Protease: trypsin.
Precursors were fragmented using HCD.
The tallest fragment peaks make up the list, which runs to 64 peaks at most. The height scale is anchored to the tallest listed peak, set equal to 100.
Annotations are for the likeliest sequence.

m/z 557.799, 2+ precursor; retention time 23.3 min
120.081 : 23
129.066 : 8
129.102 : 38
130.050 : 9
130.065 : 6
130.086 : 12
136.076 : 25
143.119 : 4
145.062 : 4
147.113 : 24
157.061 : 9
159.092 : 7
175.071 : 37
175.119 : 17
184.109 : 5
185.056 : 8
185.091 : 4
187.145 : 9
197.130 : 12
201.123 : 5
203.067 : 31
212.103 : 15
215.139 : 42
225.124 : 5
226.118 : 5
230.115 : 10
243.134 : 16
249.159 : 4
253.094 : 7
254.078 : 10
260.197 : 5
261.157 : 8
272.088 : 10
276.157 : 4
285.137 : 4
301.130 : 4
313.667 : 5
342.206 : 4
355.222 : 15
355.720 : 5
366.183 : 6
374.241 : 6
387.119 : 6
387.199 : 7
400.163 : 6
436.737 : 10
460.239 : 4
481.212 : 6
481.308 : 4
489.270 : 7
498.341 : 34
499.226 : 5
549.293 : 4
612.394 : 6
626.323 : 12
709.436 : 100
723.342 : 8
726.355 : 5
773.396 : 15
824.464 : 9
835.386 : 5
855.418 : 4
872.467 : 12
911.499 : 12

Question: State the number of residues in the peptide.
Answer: 9 residues.

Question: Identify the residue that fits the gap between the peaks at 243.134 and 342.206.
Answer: Difference 99.072, in line with valine (V) (residue mass 99.068).

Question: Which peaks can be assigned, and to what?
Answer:
m/z 215.139: a2+
m/z 129.102: y1-H2O+
m/z 147.113: y1+
m/z 120.081: imm(F)
m/z 243.134: b2+
m/z 773.396: y6+
m/z 130.086: y1-NH3+
m/z 626.323: b5+
m/z 872.467: y7+
m/z 436.737: y7++
m/z 723.342: b6-H2O+
m/z 261.157: y2+
m/z 489.270: b4+
m/z 387.199: y6++
m/z 400.163: int(FHD)
m/z 374.241: y3+
m/z 225.124: b2-H2O+
m/z 313.667: b5++
m/z 342.206: b3+
m/z 549.293: prec-NH3++

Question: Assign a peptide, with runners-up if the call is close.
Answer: EIVFHDLNK [secure]
Likely interfering peptide: DSSDPNPLIR [z=2] - y1+ 175.119, b2+ 203.067, y4+ 498.341, y6+ 709.436, y7+ 824.464, y8+ 911.499